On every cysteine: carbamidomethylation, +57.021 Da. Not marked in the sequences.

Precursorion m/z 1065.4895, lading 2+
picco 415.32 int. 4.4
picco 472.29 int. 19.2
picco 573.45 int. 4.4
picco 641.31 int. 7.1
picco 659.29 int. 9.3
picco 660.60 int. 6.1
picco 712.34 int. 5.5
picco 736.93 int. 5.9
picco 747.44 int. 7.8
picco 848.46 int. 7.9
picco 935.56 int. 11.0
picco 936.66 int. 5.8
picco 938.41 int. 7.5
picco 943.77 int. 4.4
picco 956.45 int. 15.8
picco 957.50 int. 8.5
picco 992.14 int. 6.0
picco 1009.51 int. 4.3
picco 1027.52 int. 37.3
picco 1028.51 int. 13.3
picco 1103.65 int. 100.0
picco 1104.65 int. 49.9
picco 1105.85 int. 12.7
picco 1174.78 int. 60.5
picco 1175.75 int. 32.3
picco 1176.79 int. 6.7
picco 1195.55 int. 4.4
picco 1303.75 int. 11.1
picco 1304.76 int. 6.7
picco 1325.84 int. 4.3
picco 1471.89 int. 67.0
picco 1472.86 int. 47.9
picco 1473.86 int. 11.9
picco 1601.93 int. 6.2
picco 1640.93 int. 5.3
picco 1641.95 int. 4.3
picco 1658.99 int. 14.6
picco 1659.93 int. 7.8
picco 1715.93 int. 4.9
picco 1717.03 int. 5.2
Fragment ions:
472.29,y4
573.45,y5 +T
660.60,y6 +S
747.44,y7 +S
848.46,y8 +T
935.56,y9 +S
1103.65,y11 +PA
1174.78,y12 +A
1303.75,y13 +E
1471.89,y15 +PA
1715.93,y17 +DE
943.77,y19^2+ +VA
415.32,b4
659.29,b6 +DE
956.45,b9 +PAE
1027.52,b10 +A
1195.55,b12 +PA
992.14,b20^2+
641.31,b6-H2O
938.41,b9-H2O
1009.51,b10-H2O
1640.93,b17-H2O
936.66,y9 13C
957.50,b9 13C
1028.51,b10 13C
1104.65,y11 13C
1175.75,y12 13C
1304.76,y13 13C
1472.86,y15 13C
1641.95,b17-H2O 13C
1717.03,y17 13C
First choice: DEVADEPAEAPASTSSTPKVE
Probability: 0.99
Also possible: none
Precursor mass error: -0.2 ppm
Intensity explained: 88%
Backbone bonds with an ion: 13 of 20
Protein match: Fatty acid synthase subunit alpha (fas2, Q10289)
Species: Schizosaccharomyces pombe
Neutral mass: 2128.964 Da
Residues the ladder does not order: D1-E2, V3-A4, D5-E6, P7-A8, P11-A12, P18-V20

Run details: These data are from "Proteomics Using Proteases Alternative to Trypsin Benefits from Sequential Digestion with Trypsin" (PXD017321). The sample comes from Schizosaccharomyces pombe OY26. Sample conditions: strain: oy26; material: whole cell lysate; extract: in-gel digest with GluC. Protease used: Glu-C. Which instrument and fragmentation? LTQ Orbitrap Elite and CID. MS2 resolution: low (0.5 m/z tolerance).